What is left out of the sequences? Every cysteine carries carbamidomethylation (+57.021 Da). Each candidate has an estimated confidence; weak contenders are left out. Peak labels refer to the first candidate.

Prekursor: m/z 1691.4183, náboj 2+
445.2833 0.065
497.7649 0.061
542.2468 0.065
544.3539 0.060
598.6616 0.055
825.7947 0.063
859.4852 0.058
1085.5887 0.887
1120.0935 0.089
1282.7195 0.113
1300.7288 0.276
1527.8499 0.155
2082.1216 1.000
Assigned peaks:
mz,ion
445.2833,y4+
544.3539,y5+ +V
859.4852,y8+ +SVE
1085.5887,y10+ +PE
1527.8499,y14+
2082.1216,y19+
1300.7288,b12+
1282.7195,b12-H2O+
Top hit: VQIKFEQGVIGTPQLTDSIEIPESVEVLGQK
Confidence in the match: weak
Other contenders: n/a

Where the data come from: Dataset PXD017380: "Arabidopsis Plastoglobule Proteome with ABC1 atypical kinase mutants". Biological source: Arabidopsis thaliana. The sample: strain: Col-0; time: 2.5 weeks growth; medium: soil, 16 hour photoperiod. Digest: trypsin. Data were collected on Q Exactive.